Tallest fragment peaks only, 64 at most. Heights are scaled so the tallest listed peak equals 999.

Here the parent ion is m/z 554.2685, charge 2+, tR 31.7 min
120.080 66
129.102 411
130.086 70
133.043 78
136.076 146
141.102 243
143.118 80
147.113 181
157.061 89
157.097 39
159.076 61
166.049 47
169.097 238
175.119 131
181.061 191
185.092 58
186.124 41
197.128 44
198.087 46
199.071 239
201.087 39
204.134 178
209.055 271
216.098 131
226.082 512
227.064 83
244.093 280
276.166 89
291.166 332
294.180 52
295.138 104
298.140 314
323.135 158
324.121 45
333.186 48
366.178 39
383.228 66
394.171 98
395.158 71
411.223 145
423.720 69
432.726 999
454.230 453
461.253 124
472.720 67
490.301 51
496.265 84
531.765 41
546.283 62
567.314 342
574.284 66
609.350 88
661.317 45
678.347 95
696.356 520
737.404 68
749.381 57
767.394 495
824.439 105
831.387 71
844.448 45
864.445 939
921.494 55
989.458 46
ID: ENPAEIYSGK (0.99)
Modifications: none
Elemental formula: C48H74N12O18
Calculated monoisotopic mass: 1106.5244 Da
Mass error: -1.8 ppm
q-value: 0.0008
Protein: Integrin beta (LOC127368572, A0A8P4KS23)
Residues: 560-569
Taxon: Dicentrarchus labrax
Neutral mass: 1106.522 Da
Residues whose order the peaks leave open: E1-N2
Assignments:
- y1, 147.11
- y2, 204.13
- y3, 291.17
- y4, 454.23
- y5, 567.31
- y6, 696.36
- y7, 767.39
- y8, 864.45
- y8²⁺, 432.73
- b2, 244.09
- y1-H2O, 129.10
- y1-NH3, 130.09
- y2-H2O, 186.12
- y6-H2O, 678.35
- y7-H2O, 749.38
- y8-H2O²⁺, 423.72
- b2-H2O, 226.08
- b2-NH3, 227.06
- b3-H2O, 323.14
- b3-NH3, 324.12
- b4-H2O, 394.17
- b4-NH3, 395.16
- a2, 216.10
- PA-CO internal, 141.10
- PA internal, 169.10
- AE internal, 201.09
- PAE internal, 298.14
- PAEI internal, 411.22
- PAEIY internal, 574.28
- PAEIYS internal, 661.32
- immonium Y, 136.08

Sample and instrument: This one is from Dicentrarchus labrax. Recorded for this sample: material: blood serum. Digest: trypsin. The data come from Orbitrap Exploris 480.